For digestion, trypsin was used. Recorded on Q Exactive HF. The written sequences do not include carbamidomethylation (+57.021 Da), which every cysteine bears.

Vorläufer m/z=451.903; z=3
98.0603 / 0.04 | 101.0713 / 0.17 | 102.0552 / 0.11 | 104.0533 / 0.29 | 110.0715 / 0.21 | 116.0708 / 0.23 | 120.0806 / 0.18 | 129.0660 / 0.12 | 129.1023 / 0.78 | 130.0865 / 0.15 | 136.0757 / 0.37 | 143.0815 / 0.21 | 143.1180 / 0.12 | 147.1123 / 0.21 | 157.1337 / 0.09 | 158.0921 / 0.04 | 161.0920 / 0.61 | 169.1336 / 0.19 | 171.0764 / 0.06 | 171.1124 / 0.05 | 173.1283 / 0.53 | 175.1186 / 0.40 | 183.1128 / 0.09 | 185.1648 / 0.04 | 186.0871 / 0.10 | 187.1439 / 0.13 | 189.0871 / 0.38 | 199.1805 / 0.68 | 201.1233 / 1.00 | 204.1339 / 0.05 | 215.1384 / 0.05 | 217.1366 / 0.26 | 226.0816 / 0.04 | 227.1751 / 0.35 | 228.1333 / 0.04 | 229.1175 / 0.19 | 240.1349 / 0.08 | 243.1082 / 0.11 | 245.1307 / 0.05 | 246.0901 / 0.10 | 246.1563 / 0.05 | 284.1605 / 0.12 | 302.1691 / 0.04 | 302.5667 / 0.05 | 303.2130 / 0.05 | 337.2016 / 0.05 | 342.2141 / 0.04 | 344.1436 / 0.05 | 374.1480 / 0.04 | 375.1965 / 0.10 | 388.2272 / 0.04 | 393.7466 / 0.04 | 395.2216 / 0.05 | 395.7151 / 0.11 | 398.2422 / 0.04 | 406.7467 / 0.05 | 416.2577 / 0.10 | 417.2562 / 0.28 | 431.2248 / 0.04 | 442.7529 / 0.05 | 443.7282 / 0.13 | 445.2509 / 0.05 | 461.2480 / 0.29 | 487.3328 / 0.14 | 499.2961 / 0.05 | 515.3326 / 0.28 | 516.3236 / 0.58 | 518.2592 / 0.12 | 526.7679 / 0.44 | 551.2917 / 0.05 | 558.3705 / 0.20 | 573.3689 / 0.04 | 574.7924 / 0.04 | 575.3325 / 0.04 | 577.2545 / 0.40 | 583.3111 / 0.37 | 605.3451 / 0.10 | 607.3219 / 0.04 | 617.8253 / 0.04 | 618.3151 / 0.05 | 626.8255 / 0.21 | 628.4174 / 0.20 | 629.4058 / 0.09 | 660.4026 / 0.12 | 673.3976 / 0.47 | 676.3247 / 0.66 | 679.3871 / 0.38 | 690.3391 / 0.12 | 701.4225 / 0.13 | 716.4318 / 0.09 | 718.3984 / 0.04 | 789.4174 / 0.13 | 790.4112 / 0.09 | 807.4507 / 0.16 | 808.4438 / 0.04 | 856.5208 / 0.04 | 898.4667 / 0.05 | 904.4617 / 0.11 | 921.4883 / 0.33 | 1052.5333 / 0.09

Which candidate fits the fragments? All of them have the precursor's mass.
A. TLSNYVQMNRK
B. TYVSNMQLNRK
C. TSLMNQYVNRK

C

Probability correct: 99%
What each peak is: y1-H2O = 129.1023 | a2 = 161.0920 | y4 = 516.3236 | y8(2+) = 526.7679 | b2 = 189.0871 | y5 = 679.3871 | y9(2+) = 583.3111 | Imm-Y = 136.0757 | y7 = 921.4883 | Imm-M = 104.0533 | y7(2+) = 461.2480 | y3 = 417.2562 | y1 = 147.1123 | y10(2+) = 626.8255 | Imm-Q = 101.0713 | y6 = 807.4507 | y1-NH3 = 130.0865 | y8-NH3(2+) = 518.2592 | b3-H2O = 284.1605 | y7-NH3 = 904.4617 | y6-NH3(2+) = 395.7151 | y8 = 1052.5333 | b2-H2O = 171.0764 | y10-NH3(2+) = 618.3151 | y4-NH3 = 499.2961 | y2 = 303.2130 | y9-NH3(2+) = 574.7924 | b3 = 302.1691 | MNQ internal = 374.1480 | y10-H2O(2+) = 617.8253